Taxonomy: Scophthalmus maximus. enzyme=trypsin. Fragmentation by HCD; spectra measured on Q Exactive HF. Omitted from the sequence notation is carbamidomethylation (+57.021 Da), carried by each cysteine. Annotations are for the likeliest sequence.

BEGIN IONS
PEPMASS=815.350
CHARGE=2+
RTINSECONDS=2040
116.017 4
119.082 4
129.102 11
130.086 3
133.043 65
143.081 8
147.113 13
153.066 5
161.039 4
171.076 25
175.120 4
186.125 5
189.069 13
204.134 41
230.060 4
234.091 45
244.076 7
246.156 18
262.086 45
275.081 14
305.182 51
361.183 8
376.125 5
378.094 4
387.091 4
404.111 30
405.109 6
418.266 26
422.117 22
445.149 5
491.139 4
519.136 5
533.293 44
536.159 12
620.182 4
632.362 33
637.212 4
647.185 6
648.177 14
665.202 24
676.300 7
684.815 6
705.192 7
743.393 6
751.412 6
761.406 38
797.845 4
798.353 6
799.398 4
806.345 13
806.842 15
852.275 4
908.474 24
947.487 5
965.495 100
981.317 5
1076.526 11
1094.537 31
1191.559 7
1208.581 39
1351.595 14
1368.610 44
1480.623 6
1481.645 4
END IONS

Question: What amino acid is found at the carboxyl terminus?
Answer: Lysine (K).

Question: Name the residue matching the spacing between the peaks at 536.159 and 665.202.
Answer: A residue mass of 129.043, that of glutamate (E), matches the observed gap of 129.043.

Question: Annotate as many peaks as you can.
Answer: 147.113 = y1 | 204.134 = y2 | 305.182 = y3 | 418.266 = y4 | 533.293 = y5 | 632.362 = y6 | 761.406 = y7 | 908.474 = y8 | 965.495 = y9 | 1094.537 = y10 | 1208.581 = y11 | 1368.610 = y12 | 684.815 = y12^2 | 262.086 = b2 | 422.117 = b3 | 536.159 = b4 | 665.202 = b5 | 129.102 = y1-H2O | 130.086 = y1-NH3 | 186.125 = y2-H2O | 743.393 = y7-H2O | 947.487 = y9-H2O | 1076.526 = y10-H2O | 1191.559 = y11-NH3 | 1351.595 = y12-NH3 | 676.300 = y12-NH3^2 | 244.076 = b2-H2O | 404.111 = b3-H2O | 519.136 = b4-NH3 | 648.177 = b5-NH3 | 705.192 = b6-NH3 | 981.317 = b8-NH3 | 133.043 = a1 | 234.091 = a2 | 637.212 = a5 | 806.345 = p-H2O^2 | 806.842 = p-NH3^2 | 275.081 = internal CN

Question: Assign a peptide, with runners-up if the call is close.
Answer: CTCNEGFEVDLTGK
Estimated confidence: 99%

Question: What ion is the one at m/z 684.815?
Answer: The ion observed at m/z 684.815 is y12^2. It represents the last 12 residues (CNEGFEVDLTGK), charge 2+.

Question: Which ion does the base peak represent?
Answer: The signal at m/z 965.495 corresponds to y9, namely the last 9 residues (GFEVDLTGK), charge 1+.